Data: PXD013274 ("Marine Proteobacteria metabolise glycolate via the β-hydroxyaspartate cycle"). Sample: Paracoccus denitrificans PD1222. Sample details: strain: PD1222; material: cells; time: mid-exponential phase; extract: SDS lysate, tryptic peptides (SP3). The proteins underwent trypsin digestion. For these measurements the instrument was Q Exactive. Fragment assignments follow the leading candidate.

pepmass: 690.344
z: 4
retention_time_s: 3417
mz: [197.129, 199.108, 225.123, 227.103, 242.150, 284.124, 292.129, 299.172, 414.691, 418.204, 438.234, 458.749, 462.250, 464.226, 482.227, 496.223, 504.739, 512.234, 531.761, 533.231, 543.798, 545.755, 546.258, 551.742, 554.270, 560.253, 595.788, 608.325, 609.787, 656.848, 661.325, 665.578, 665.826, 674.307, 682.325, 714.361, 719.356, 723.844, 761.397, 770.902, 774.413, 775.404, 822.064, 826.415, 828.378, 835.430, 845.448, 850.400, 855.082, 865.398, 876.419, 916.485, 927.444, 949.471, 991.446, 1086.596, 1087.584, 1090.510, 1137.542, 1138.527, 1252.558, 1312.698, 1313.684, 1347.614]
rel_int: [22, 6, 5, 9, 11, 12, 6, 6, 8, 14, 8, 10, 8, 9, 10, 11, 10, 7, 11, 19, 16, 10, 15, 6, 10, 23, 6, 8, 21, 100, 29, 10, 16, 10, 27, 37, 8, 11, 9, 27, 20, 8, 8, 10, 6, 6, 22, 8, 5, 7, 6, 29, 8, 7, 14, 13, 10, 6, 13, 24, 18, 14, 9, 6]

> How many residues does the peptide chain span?
25 residues long.

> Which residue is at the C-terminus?
That is arginine (R).

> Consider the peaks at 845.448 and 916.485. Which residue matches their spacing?
It works out to 71.037, which fits alanine (A) (residue mass 71.037).

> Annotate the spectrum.
418.204 (y3 +QDR), 533.231 (y4 +D), 661.325 (y5 +K), 774.413 (y6 +L), 845.448 (y7 +A), 916.485 (y8 +A), 458.749 (y8^2), 1086.596 (y10 +GL), 543.798 (y10^2), 608.325 (y11^2 +E), 1312.698 (y12 +P), 656.848 (y12^2), 438.234 (y12^3), 714.361 (y13^2 +D), 770.902 (y14^2 +I), 665.578 (y24^4), 197.129 (b2 +VP), 927.444 (b9), 464.226 (b9^2), 1090.510 (b10 +Y), 545.755 (b10^2), 609.787 (b11^2 +Q), 723.844 (b13^2 +ID), 865.398 (b16^2 +PEG), 826.415 (y15-17^2), 828.378 (b15-17^2), 199.108 (internal PE-28), 227.103 (internal PE), 242.150 (internal QI), 284.124 (internal PEG), 292.129 (internal YQ), 665.826 (y24^4 iso1)

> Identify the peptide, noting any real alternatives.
{"VPVAHHDGNYQIDPEGLAALKDQDR": "99%"}